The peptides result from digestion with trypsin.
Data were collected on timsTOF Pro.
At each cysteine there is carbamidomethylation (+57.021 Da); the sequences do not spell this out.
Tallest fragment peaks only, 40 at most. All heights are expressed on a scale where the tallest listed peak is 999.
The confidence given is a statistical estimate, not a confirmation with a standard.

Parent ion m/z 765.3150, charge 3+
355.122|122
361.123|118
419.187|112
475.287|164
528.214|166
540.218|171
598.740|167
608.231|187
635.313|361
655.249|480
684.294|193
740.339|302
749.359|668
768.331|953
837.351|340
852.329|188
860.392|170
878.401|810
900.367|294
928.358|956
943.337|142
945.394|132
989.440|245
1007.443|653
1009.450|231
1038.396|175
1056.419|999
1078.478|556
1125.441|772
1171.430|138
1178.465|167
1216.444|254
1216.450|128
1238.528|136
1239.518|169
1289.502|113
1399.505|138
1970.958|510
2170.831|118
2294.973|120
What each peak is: 475.287 y4, 635.313 y5, 749.359 y6, 878.401 y7, 1007.443 y8, 1078.478 y9, 540.218 b4, 655.249 b5, 768.331 b6, 928.358 b7, 1056.419 b8, 1216.450 b9, 860.392 y7-H2O, 989.440 y8-H2O, 1399.505 b11-NH3, 740.339 a6, 900.367 a7
Interpretation: LCHEDLCQCAEENCSLQK
ID confidence: 99%
PTMs: only the fixed ones
Chemical formula: C89H144N28O35S4
Calculated monoisotopic mass: 2292.9232 Da
Mass error: -0.0 ppm
Matched intensity: 63%
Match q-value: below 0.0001
Neutral mass: 2292.923 Da